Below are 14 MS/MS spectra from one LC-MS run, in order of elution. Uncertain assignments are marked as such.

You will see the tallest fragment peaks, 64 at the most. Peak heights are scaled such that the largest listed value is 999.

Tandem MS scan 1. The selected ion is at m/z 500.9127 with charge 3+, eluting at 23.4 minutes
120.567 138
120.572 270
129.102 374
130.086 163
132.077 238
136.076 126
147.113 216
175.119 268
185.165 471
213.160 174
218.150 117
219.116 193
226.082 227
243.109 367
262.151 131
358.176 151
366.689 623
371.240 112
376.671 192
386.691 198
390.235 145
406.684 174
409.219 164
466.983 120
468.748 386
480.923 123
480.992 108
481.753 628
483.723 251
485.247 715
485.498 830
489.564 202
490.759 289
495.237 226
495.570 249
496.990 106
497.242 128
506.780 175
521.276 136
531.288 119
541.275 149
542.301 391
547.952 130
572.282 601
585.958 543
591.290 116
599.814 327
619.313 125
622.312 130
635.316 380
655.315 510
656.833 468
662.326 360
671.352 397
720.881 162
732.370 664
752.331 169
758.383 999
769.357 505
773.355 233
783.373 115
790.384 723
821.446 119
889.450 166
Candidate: [Acetyl]-IRNDNNPNMSGVK, medium
Peak labels:
- 129.102: y1-H2O
- 130.086: y1-NH3
- 147.113: y1
- 358.176: y7-NH3 2+
- 366.689: y7 2+
- 376.671: b6-NH3 2+
- 390.235: y4
- 409.219: b3-NH3
- 495.237: precursor-NH3 3+
- 495.570: precursor-NH3 3+ iso1
- 521.276: y5
- 541.275: b4
- 635.316: y6
- 655.315: b5
- 732.370: y7
- 752.331: b6-NH3
- 769.357: b6

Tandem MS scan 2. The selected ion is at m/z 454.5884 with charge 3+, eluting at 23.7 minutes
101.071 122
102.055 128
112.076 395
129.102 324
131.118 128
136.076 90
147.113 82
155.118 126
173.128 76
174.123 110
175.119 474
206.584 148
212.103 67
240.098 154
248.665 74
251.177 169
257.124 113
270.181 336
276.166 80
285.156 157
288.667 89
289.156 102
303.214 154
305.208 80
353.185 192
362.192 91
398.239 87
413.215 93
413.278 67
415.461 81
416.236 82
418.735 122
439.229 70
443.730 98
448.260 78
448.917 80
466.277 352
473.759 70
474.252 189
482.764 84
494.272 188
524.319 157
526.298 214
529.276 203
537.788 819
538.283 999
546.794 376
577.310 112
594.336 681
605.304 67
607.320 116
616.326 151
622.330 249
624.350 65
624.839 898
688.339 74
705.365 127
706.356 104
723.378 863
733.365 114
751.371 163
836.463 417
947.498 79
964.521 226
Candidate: IK[Formyl]QQIEQYKR, fairly high
Peak labels:
- 101.071: Q immonium
- 102.055: E immonium
- 136.076: Y immonium
- 175.119: y1
- 257.124: int(QQ)
- 270.181: b2
- 285.156: int(K[Formyl]Q)
- 289.156: y4-NH3 2+
- 303.214: y2
- 353.185: y5-H2O 2+
- 362.192: y5 2+
- 398.239: b3
- 413.215: int(K[Formyl]QQ)
- 418.735: y6 2+
- 448.917: precursor-NH3 3+
- 466.277: y3
- 473.759: y7-H2O 2+
- 474.252: y7-NH3 2+
- 482.764: y7 2+
- 526.298: b4
- 537.788: y8-H2O 2+
- 538.283: y8-NH3 2+
- 546.794: y8 2+
- 577.310: y4-NH3
- 594.336: y4
- 616.326: y9-NH3 2+
- 624.839: y9 2+
- 705.365: y5-H2O
- 706.356: y5-NH3
- 723.378: y5
- 836.463: y6
- 947.498: y7-NH3
- 964.521: y7

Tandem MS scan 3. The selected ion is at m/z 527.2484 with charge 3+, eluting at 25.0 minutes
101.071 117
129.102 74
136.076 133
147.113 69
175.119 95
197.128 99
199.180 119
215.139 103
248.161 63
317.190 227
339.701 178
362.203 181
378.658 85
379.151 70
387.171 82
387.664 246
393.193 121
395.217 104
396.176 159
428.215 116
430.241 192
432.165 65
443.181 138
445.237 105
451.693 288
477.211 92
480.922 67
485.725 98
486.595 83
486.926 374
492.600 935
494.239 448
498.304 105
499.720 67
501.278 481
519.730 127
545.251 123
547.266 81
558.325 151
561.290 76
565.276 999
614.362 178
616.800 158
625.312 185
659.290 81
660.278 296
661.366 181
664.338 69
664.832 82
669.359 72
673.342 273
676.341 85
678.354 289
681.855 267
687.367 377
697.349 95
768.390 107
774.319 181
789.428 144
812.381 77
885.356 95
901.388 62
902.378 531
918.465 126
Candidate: C[Carbamidomethyl]RDLN[Deamidated]NQLATAM[Oxidation]R, medium; alternatively C[Carbamidomethyl]RDLNN[Deamidated]QLATAM[Oxidation]R, very low
The site of the modification is ambiguous.
Peak labels (top candidate):
- 101.071: Q immonium
- 175.119: y1
- 378.658: b6-H2O 2+
- 379.151: b6-NH3 2+
- 387.664: b6 2+
- 393.193: y3
- 430.241: y4-CH4SO
- 432.165: b3
- 443.181: b7-NH3 2+
- 451.693: b7 2+
- 477.211: y4-NH3
- 494.239: y4
- 499.720: b8-NH3 2+
- 501.278: y5-CH4SO
- 545.251: b4
- 547.266: y5-H2O
- 565.276: y5
- 614.362: y6-CH4SO
- 660.278: b5
- 678.354: y6
- 774.319: b6
- 885.356: b7-NH3
- 902.378: b7

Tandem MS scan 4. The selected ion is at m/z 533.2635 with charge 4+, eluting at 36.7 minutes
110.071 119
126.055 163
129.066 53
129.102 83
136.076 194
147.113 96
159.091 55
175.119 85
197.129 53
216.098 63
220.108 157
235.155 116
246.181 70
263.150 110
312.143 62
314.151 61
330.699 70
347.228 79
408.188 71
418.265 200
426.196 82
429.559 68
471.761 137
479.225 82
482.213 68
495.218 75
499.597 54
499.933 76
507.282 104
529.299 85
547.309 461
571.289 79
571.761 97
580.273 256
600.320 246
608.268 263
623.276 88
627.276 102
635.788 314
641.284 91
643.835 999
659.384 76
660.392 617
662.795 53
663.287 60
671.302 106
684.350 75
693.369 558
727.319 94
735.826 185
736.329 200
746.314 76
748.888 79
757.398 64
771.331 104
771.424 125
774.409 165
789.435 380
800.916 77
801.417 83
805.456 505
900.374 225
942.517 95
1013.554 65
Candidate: [Delta:H(2)C(2)]-VHSEEYEKNQAEIEATVK, fairly high
Peak labels:
- 110.071: H immonium
- 129.102: y1-H2O
- 136.076: Y immonium
- 147.113: y1
- 235.155: a2
- 246.181: y2
- 263.150: b2
- 330.699: y6 2+
- 347.228: y3
- 418.265: y4
- 479.225: b4
- 529.299: y5-H2O
- 547.309: y5
- 571.761: b9 2+
- 580.273: a5
- 608.268: b5
- 627.276: b10-NH3 2+
- 635.788: b10 2+
- 660.392: y6
- 662.795: b11-NH3 2+
- 671.302: b11 2+
- 727.319: b12-NH3 2+
- 735.826: b12 2+
- 736.329: b12 2+ iso1
- 771.331: b6
- 771.424: y7-H2O
- 789.435: y7
- 900.374: b7

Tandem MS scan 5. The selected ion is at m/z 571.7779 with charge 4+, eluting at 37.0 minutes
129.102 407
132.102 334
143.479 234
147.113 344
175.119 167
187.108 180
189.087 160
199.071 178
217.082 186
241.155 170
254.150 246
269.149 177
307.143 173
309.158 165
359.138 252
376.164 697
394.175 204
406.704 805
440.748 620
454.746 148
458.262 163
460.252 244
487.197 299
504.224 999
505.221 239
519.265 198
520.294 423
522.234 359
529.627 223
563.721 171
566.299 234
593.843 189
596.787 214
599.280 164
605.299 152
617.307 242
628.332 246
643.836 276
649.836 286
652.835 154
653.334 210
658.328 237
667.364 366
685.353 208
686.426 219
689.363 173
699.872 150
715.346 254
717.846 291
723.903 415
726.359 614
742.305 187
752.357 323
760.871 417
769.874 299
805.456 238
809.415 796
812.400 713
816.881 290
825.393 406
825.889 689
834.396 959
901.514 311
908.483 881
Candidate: none found

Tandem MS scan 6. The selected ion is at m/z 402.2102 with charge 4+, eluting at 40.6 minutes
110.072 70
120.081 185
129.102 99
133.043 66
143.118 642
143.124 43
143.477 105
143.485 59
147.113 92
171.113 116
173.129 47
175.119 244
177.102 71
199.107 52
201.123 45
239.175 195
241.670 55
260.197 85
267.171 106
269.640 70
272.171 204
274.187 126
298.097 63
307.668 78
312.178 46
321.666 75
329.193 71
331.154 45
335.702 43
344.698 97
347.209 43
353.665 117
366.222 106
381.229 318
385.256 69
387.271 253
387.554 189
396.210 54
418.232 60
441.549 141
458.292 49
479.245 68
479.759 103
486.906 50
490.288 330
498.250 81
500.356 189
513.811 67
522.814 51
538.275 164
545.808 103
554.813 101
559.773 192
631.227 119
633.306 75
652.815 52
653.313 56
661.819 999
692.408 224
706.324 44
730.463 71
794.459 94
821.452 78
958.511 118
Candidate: unassigned

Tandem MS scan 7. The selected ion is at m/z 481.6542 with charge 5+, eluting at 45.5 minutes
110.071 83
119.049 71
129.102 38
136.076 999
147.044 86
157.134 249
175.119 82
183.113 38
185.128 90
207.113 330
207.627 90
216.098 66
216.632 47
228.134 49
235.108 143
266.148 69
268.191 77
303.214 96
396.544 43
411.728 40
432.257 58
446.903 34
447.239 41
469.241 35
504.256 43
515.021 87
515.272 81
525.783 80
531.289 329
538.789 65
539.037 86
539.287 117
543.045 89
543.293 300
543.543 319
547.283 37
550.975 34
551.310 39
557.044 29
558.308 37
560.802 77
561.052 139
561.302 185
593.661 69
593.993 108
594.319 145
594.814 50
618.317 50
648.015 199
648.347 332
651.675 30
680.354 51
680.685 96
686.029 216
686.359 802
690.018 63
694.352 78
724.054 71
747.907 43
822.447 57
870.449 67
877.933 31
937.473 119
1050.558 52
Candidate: YALN[Deamidated]YQRPPLHIDKFDEKR, medium; alternatively YALNYQ[Deamidated]RPPLHIDKFDEKR, very low
The site of the modification is ambiguous.
Peak labels (top candidate):
- 110.071: H immonium
- 136.076: Y immonium
- 157.134: int(AL-CO)
- 175.119: y1
- 185.128: int(AL)
- 207.113: a2
- 207.627: y3-H2O 2+
- 216.632: y3 2+
- 235.108: b2
- 303.214: y2
- 396.544: y9 3+
- 411.728: y6 2+
- 432.257: y3
- 469.241: y7 2+
- 504.256: b8 2+
- 525.783: y8 2+
- 547.283: y4
- 550.975: y13 3+
- 551.310: y13 3+ iso1
- 593.661: y14 3+
- 593.993: y14 3+ iso1
- 648.015: y15 3+
- 648.347: y15 3+ iso1
- 686.359: y16 3+
- 694.352: y5
- 724.054: y17 3+
- 747.907: y12 2+
- 822.447: y6
- 937.473: y7
- 1050.558: y8

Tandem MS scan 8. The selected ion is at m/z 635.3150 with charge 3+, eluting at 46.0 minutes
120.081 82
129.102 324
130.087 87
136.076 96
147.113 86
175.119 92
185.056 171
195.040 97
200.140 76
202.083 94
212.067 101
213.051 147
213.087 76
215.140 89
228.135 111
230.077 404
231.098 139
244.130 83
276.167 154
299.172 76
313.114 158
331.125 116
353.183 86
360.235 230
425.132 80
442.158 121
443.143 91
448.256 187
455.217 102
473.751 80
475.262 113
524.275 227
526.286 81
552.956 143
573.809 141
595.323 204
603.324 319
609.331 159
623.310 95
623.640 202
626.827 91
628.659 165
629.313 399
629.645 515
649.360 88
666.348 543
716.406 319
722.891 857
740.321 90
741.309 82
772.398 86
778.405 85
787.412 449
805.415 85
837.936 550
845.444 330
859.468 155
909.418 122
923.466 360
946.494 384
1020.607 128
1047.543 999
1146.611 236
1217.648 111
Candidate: DNTELNAVTTELQD[Carbamidomethyl]RK, low
Peak labels:
- 129.102: y1-H2O
- 130.087: y1-NH3
- 147.113: y1
- 200.140: int(LN-CO)
- 202.083: a2
- 212.067: b2-H2O
- 213.051: b2-NH3
- 213.087: int(TE-H2O)
- 228.135: int(LN)
- 230.077: b2
- 231.098: int(TE)
- 299.172: int(LNA)
- 313.114: b3-H2O
- 331.125: b3
- 442.158: b4-H2O
- 443.143: b4-NH3
- 473.751: y7 2+
- 475.262: y3
- 524.275: y8 2+
- 573.809: y9 2+
- 603.324: y4
- 609.331: y10 2+
- 629.313: precursor-H2O 3+
- 629.645: precursor-NH3 3+
- 666.348: y11 2+
- 716.406: y5
- 722.891: y12 2+
- 740.321: b7-H2O
- 741.309: b7-NH3
- 778.405: y13-H2O 2+
- 787.412: y13 2+
- 837.936: y14 2+
- 845.444: y6
- 946.494: y7
- 1047.543: y8
- 1146.611: y9
- 1217.648: y10

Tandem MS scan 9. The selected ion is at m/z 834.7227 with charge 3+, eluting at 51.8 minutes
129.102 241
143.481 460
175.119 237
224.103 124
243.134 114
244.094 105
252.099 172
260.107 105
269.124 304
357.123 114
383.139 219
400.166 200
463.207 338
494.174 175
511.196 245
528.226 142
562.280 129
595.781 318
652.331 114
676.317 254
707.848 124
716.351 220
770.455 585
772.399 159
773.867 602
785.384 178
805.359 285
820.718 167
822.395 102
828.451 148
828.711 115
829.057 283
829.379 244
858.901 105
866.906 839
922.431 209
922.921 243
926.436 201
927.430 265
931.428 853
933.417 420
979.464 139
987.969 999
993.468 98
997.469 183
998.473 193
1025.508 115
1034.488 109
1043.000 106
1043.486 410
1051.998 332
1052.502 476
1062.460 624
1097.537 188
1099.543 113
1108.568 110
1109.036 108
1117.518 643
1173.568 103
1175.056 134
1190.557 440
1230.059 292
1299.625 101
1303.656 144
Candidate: [Delta:H(2)C(2)]-QNMQLEWDQLKEQENVC[Carbamidomethyl]QR, low
Peak labels:
- 175.119: y1
- 243.134: int(LE)
- 244.094: int(DQ)
- 252.099: b2-NH3
- 260.107: int(MQ)
- 269.124: b2
- 383.139: b3-NH3
- 400.166: b3
- 463.207: y3
- 511.196: b4-NH3
- 528.226: b4
- 562.280: y4
- 595.781: y9 2+
- 652.331: y10 2+
- 676.317: y5
- 707.848: y11-NH3 2+
- 716.351: y11 2+
- 773.867: y12 2+
- 805.359: y6
- 828.711: precursor-H2O 3+
- 866.906: y13 2+
- 922.431: y14-H2O 2+
- 922.921: y14-NH3 2+
- 931.428: y14 2+
- 933.417: y7
- 979.464: y15-NH3 2+
- 987.969: y15 2+
- 1043.000: y16-H2O 2+
- 1043.486: y16-NH3 2+
- 1051.998: y16 2+
- 1052.502: y16 2+ iso1
- 1062.460: y8
- 1117.518: y17 2+
- 1190.557: y9
- 1303.656: y10

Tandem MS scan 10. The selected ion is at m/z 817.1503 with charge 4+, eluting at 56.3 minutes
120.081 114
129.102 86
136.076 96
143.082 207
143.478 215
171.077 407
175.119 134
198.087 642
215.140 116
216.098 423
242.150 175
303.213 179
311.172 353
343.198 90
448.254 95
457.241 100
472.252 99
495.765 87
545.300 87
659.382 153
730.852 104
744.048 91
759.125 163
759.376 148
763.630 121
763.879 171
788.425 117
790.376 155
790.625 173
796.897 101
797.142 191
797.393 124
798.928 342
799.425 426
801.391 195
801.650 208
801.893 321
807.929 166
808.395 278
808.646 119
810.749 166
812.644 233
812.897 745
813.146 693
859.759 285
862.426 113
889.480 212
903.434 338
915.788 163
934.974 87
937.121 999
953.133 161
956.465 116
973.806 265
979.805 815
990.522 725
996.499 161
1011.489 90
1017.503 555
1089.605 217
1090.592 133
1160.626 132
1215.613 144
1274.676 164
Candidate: [Carbamidomethyl]-GTLQTMM[Oxidation]AENIRDNTELNAVTTELQDRK, low; alternatively [Carbamidomethyl]-GTLQTM[Oxidation]MAENIRDNTELNAVTTELQDRK, very low
The site of the modification is ambiguous.
Peak labels (top candidate):
- 129.102: y1-H2O
- 198.087: b2-H2O
- 215.140: int(TL)
- 216.098: b2
- 242.150: int(LQ)
- 303.213: y2
- 311.172: b3-H2O
- 343.198: int(TLQ)
- 457.241: b4
- 495.765: y8 2+
- 545.300: y9 2+
- 659.382: y5
- 744.048: y19 3+
- 788.425: y6
- 810.749: y21 3+
- 812.644: precursor-H2O 4+
- 812.897: precursor-NH3 4+
- 813.146: precursor-NH3 4+ iso1
- 859.759: y22 3+
- 889.480: y7
- 903.434: y23 3+
- 937.121: y24 3+
- 979.805: y25 3+
- 990.522: y8
- 1017.503: y26 3+
- 1160.626: y10
- 1215.613: y21 2+
- 1274.676: y11

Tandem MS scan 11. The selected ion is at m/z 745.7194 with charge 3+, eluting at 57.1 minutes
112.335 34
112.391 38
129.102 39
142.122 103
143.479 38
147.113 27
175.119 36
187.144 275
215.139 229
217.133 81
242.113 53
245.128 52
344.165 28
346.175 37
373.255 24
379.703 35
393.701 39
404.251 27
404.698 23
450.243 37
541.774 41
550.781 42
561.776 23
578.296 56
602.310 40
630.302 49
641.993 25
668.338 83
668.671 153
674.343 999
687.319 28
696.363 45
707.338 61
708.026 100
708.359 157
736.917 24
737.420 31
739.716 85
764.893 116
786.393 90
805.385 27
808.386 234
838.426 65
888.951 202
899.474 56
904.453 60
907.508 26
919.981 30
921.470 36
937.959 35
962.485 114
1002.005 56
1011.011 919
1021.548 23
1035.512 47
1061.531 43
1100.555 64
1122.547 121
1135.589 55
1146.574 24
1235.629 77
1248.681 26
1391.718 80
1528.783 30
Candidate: no reliable match

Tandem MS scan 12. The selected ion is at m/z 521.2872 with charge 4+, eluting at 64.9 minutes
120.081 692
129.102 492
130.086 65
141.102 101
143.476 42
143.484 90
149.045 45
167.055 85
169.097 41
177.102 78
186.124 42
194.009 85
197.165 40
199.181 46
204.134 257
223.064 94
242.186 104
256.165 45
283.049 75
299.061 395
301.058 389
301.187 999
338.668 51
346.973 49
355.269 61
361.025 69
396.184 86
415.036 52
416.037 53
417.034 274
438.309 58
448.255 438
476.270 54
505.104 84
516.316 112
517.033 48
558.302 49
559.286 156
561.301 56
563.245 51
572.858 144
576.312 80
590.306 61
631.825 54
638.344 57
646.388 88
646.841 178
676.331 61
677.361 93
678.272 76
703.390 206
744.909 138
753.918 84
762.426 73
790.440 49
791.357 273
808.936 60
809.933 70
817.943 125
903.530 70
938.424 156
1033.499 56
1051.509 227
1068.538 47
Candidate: no reliable match

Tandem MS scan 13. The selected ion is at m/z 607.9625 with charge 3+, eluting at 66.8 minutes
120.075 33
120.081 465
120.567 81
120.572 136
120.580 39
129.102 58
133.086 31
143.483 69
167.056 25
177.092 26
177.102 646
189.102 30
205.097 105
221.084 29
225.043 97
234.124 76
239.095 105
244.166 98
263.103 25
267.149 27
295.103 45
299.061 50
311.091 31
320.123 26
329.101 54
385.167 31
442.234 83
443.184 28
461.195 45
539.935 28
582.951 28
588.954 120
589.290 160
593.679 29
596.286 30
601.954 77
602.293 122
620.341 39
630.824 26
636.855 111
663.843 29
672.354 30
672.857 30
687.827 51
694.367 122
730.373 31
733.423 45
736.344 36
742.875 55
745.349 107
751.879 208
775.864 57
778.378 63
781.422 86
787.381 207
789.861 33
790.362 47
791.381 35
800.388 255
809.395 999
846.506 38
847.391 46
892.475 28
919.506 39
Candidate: GFDDDFIKLLTQFPK plus a calcium ion in place of two protons (+37.947 Da), site not determined, fairly high
Peak labels:
- 120.081: F immonium
- 129.102: y1-H2O
- 177.102: a2
- 205.097: b2
- 244.166: y2
- 263.103: int(FD)
- 320.123: b3
- 539.935: y13 3+
- 588.954: y14 3+
- 589.290: y14 3+ iso1
- 601.954: precursor-H2O 3+
- 602.293: precursor-H2O 3+ iso1
- 620.341: y5
- 694.367: y11 2+
- 733.423: y6
- 742.875: y12-H2O 2+
- 751.879: y12 2+
- 789.861: b13 2+
- 790.362: b13 2+ iso1
- 800.388: y13-H2O 2+
- 809.395: y13 2+
- 846.506: y7

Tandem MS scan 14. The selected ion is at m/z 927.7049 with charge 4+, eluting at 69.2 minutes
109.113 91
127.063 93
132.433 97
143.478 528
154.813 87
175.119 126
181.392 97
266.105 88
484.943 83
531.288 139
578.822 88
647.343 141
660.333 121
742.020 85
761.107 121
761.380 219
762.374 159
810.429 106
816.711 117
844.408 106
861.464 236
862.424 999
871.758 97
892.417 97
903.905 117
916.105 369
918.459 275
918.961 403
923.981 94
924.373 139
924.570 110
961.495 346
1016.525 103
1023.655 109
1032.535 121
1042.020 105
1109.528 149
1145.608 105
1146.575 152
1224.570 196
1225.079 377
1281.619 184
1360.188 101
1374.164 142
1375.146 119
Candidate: no confident match

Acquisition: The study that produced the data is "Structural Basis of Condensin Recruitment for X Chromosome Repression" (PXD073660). The sample comes from Caenorhabditis elegans. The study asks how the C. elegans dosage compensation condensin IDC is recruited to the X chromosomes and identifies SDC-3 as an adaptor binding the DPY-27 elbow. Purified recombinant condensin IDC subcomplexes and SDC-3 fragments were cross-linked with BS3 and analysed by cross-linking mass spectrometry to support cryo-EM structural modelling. Conditions of this sample: treatment: BS3 cross-linking; dose: 0.5 mM BS3; extract: in-gel trypsin digest of cross-linked bands. Proteins were digested with trypsin. The mass spectrometer was Orbitrap Ascend.